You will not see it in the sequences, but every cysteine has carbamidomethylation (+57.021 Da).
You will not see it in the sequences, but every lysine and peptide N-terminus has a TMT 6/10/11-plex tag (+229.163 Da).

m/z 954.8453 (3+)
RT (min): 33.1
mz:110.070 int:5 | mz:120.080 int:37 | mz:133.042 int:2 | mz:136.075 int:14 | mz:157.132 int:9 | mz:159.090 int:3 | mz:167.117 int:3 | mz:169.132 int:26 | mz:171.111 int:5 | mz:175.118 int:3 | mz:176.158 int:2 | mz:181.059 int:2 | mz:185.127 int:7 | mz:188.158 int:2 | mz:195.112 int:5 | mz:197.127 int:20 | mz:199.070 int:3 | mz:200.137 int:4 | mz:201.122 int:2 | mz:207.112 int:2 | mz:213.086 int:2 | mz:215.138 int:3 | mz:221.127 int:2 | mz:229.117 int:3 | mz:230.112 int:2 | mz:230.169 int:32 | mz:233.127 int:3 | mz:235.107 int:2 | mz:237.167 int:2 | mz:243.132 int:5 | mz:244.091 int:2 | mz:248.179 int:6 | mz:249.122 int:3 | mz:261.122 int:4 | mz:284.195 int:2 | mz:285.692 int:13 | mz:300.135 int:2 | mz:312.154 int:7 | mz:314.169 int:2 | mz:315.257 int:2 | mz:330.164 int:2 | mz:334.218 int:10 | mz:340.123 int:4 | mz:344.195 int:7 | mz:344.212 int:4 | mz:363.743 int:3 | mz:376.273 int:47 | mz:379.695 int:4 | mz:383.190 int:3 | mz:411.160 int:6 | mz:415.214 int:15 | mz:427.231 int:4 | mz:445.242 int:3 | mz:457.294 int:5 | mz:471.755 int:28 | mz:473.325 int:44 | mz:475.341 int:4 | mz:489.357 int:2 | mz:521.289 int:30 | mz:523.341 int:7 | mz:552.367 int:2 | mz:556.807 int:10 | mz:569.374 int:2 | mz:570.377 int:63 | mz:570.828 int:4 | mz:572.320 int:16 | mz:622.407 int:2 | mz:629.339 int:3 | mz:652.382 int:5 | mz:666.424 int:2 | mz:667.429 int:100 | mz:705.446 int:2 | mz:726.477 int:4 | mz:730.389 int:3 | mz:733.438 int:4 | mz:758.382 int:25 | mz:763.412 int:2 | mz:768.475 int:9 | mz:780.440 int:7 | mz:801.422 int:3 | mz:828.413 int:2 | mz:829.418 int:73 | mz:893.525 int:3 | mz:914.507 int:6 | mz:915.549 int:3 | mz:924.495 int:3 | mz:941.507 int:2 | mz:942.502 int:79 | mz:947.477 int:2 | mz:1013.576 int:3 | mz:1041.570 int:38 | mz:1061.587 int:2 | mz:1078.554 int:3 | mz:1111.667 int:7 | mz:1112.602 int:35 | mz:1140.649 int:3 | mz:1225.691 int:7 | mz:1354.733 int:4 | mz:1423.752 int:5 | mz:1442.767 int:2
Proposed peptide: NIDGEALVAIESFYPVFTPPPK [high, 90%]
Molecular formula: C130[13C]8H210N26[15N]2O37
Error: -16.8 ppm
Backbone bonds with an ion: 18 of 21
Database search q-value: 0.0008
Identified fragments: 120.080: imm(F), 136.075: imm(Y), 157.132: int(AL-CO), 167.117: int(PP-CO), 169.132: int(PV-CO), 171.111: int(VA), 185.127: int(AL), 195.112: int(PP), 197.127: int(PV), 201.122: int(ID-CO), 207.112: int(SF-CO), 215.138: int(IE-CO), 221.127: int(FT-CO), 229.117: int(ID), 230.169: cleaved tag, 233.127: int(YP-CO), 235.107: int(SF), 237.167: y2^2, 243.132: int(IE), 249.122: int(FT), 261.122: int(YP), 284.195: int(ALV), 285.692: y3^2, 312.154: int(IES-H2O), 314.169: int(EAL), 330.164: int(IES), 334.218: y4^2, 344.195: int(PVF), 344.212: b1, 376.273: y1, 445.242: int(PVFT), 457.294: b2, 473.325: y2, 552.367: y3-H2O, 570.377: y3, 572.320: b3, 629.339: b4, 667.429: y4, 730.389: a5, 758.382: b5, 768.475: y5, 801.422: a6, 829.418: b6, 914.507: a7, 915.549: y6, 924.495: b7-H2O, 942.502: b7, 1013.576: a8, 1041.570: b8, 1111.667: y8, 1112.602: b9, 1225.691: b10, 1354.733: b11, 1423.752: b12-H2O

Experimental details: They suggest casein labelled with tandem mass tags (TMT) and measured in four runs, possibly as a method or standard test. Proteins were digested with trypsin. The spectra were recorded with HCD fragmentation.